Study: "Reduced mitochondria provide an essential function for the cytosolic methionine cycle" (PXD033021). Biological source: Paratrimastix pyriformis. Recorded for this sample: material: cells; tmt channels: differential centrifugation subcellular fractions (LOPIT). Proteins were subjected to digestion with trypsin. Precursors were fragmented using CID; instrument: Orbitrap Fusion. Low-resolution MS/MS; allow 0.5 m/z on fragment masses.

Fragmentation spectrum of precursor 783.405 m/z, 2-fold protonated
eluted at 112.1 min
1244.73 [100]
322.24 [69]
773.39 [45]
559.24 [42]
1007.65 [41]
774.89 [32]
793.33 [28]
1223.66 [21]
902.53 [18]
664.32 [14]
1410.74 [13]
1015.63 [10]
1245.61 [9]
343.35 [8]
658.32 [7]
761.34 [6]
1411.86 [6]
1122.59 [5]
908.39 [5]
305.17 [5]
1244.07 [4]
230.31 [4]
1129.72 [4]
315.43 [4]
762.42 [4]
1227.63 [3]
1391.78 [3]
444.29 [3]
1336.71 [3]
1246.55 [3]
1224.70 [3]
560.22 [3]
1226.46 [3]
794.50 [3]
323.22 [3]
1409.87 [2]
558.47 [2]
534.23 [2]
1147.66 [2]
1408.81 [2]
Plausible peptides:
  (+229.16)-ITDVDELNDFR [confident, 99%]
Modified residues: a TMT 6/10/11-plex tag on the N-terminus
Share of listed intensity explained: 90%
Bonds covered: 10 of 10
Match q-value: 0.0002
Protein match: Uncharacterized protein (PAPYR_11591, A0ABQ8U3E5)
Location: 45-55
Organism: Paratrimastix pyriformis
Order taken from the database: none
Peaks accounted for:
322.24 y2
664.32 y5
793.33 y6
908.39 y7
1007.65 y8
1122.59 y9
1223.66 y10
343.35 b1
444.29 b2
559.24 b3
658.32 b4
773.39 b5
902.53 b6
1015.63 b7
1129.72 b8
1244.73 b9
1391.78 b10
305.17 y2-NH3
534.23 y4-NH3
1227.63 b9-NH3
315.43 a1
774.89 precursor-H2O++
560.22 b3 iso1
794.50 y6 iso1
1224.70 y10 iso1
1245.61 b9 iso1